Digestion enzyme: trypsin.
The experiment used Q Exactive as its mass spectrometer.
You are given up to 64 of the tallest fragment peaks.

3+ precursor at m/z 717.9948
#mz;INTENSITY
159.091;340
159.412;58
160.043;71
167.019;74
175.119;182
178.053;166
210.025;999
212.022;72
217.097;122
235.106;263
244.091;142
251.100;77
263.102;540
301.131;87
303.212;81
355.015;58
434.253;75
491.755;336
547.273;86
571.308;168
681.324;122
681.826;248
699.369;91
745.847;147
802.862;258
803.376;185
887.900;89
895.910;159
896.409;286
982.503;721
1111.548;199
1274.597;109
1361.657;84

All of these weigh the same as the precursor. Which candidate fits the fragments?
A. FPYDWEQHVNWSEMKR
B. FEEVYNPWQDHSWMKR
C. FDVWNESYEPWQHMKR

Option C. b and y ion matches: 3 for A, 3 for B and 15 for C.

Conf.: 99%
Interpreted peaks: 175.119 [y1], 303.212 [y2], 434.253 [y3], 571.308 [y4], 699.369 [y5], 982.503 [y7], 491.755 [y7++], 1111.548 [y8], 1274.597 [y9], 1361.657 [y10], 681.324 [y10++], 745.847 [y11++], 802.862 [y12++], 895.910 [y13++], 263.102 [b2], 547.273 [y8-H2O++], 235.106 [a2], 244.091 [internal-NE], 251.100 [internal-SY], 301.131 [internal-WN], 159.091 [imm. W], 896.409 [y13++ M+1]